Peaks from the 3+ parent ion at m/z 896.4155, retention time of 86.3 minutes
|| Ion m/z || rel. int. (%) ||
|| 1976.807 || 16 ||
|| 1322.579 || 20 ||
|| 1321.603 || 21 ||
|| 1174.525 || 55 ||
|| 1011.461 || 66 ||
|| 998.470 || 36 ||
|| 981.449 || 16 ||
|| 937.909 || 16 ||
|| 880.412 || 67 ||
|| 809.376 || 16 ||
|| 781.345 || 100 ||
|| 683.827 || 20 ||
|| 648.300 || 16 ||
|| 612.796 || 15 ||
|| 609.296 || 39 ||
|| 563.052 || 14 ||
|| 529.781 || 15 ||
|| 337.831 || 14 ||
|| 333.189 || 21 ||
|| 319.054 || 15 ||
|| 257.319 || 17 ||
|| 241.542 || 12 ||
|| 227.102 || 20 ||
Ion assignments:
  227.102 PE internal
  333.189 y(3)
  609.296 y(5)
  781.345 y(7)
  880.412 y(8)
  981.449 b(10)-NH3
  998.470 b(10)
  1011.461 y(9)
  1174.525 y(10)
  1321.603 y(11)
Interpretation: AIINGEGDDLPEAAFYMVGDFESAR (confidence 0.90)
PTMs: none; Molecular formula: C118H175N29O41S; Theoretical neutral mass: 2686.2221 Da; Precursor mass error: +1.0 ppm; Matched intensity: 68%; Bond coverage: 8 of 24; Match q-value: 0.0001; Source protein: ATP synthase subunit beta (ASPBRDRAFT_228390, A0A1L9UZR1); Residues: 480-504; Species: Aspergillus brasiliensis; Precursor neutral mass: 2686.225 Da

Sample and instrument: Taxon: Aspergillus brasiliensis CBS 101740. Sample details: strain: CBS 101740; material: conidia; treatment: pulsed light; dose: 1.24 J/cm2. The proteins were cleaved with trypsin. Which instrument? Q Exactive HF.